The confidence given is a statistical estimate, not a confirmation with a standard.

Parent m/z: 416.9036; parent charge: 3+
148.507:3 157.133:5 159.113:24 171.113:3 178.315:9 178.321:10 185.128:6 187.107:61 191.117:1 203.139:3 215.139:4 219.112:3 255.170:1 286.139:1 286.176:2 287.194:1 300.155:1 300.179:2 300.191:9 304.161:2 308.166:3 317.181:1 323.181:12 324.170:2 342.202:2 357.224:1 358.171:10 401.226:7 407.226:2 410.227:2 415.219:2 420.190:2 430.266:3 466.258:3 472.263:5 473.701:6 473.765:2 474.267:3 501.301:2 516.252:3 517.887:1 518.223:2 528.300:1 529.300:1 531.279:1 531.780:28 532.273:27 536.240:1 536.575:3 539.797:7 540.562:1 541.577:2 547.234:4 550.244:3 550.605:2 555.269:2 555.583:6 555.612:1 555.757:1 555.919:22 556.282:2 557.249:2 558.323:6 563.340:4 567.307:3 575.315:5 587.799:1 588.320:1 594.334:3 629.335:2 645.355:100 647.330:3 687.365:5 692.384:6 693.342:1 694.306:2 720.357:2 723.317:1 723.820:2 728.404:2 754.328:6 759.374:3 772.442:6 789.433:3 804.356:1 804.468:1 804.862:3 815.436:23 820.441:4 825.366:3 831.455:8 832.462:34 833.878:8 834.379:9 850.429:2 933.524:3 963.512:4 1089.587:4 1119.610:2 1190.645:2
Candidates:
- VAEIAGEYLRK, 0.99
Chemical formula: C56H93N15O17; Share of listed intensity explained: 10%; Bonds covered: 10 of 10; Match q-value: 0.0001
Annotated peaks:
- y(9)++, 539.797
- y(10)++, 575.315
- z(2), 287.194
- z(4), 563.340
- z(5), 692.384
- z(7), 820.441
- z(8), 933.524
- z(10)++, 567.307
- b(2), 171.113
- b(3), 300.155
- c(3), 317.181
- c(4), 430.266
- c(5), 501.301
- c(6), 558.323
- c(7), 687.365
- c(8), 850.429
- c(9), 963.512
- c(10), 1119.610
- y(9)-NH3++, 531.279

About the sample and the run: Sample details: organism: Homo sapiens; method: Orbitrap Fusion Lumos, trypsin digest, EThcD. Protein cleavage by trypsin. Which fragmentation method? EThcD.